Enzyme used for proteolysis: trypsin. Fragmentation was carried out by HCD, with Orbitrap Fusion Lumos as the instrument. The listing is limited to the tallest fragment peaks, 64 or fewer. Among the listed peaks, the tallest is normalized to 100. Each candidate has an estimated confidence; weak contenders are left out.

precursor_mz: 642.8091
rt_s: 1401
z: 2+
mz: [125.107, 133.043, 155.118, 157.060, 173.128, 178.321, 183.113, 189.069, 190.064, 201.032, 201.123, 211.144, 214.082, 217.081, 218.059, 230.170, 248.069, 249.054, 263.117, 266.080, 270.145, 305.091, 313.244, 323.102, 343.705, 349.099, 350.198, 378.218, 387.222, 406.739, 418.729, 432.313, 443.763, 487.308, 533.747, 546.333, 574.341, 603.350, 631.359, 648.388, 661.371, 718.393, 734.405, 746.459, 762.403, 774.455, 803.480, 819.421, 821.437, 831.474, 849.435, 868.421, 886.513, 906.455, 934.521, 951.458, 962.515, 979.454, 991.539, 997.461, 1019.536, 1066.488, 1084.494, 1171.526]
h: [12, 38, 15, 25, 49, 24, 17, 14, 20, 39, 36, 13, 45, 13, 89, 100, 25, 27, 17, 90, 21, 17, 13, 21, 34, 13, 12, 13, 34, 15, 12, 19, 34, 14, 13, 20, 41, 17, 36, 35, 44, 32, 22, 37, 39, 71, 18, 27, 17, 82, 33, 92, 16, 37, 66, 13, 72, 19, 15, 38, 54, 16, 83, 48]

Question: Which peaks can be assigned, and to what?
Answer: C(cam) immonium at 133.04; a(2) at 173.13; b(2)-H2O at 183.11; int. GM at 189.07; int. GC(cam)-CO at 190.06; b(2) at 201.12; int. SE at 217.08; int. GC(cam) at 218.06; tag ion at 230.17; y(2)-H2O at 248.07; y(2) at 266.08; b(3)-H2O at 270.15; y(3)-H2O at 305.09; y(3) at 323.10; int. MGC(cam) at 349.10; int. EK(tmt) at 487.31; y(8)-H2O++ at 533.75; int. SEK(tmt) at 574.34; int. K(tmt)GMG at 603.35; int. SEK(tmt)G at 631.36; int. SSEK(tmt) at 661.37; a(5) at 746.46; b(5) at 774.46; a(6) at 803.48; b(6) at 831.47; y(6) at 868.42; a(7) at 934.52; b(7) at 962.52; y(7)-H2O at 979.45; a(8) at 991.54; y(7) at 997.46; b(8) at 1019.54; y(8)-H2O at 1066.49; y(8) at 1084.49; y(9) at 1171.53

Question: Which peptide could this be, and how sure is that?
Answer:
  LSSEK(tmt)GMGC(cam)S	confident

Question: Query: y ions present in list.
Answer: y2, y3, y6, y7, y8 and y9.

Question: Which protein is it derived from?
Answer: Poly(rC)-binding protein 1 (PCBP1, Q15365), residues 347 to 356.

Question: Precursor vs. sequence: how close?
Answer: Since the calculated m/z is 642.8099, the error works out to -1.3 ppm.

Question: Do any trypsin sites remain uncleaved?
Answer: The count is 1, after K5.